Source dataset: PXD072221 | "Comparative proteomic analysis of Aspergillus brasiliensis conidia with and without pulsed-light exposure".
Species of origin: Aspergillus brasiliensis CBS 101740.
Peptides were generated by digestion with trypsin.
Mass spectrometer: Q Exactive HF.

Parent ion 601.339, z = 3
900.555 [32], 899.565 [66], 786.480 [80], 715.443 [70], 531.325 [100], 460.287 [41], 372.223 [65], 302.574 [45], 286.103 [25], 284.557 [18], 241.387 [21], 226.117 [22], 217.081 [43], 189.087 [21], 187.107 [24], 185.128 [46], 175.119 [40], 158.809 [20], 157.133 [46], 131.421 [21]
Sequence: TDSLSVNSVLAIAATALR (0.90)
Theoretical neutral mass: 1800.9945 Da
Share of listed intensity explained: 71%
Bonds covered: 7 of 17
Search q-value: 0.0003
Source protein: Uncharacterized protein (ASPBRDRAFT_36688, A0A1L9V0N4)
Protein's organism: Aspergillus brasiliensis
Order taken from the database: T1-D2, S3-V9, I12-A13, T15-L17
Fragment annotation: y1 = 175.119, y4 = 460.287, y5 = 531.325, y7 = 715.443, y8 = 786.480, y9 = 899.565, b2 = 217.081, b3-H2O = 286.103, a2 = 189.087, int LA-CO = 157.133, int LA = 185.128, int SV = 187.107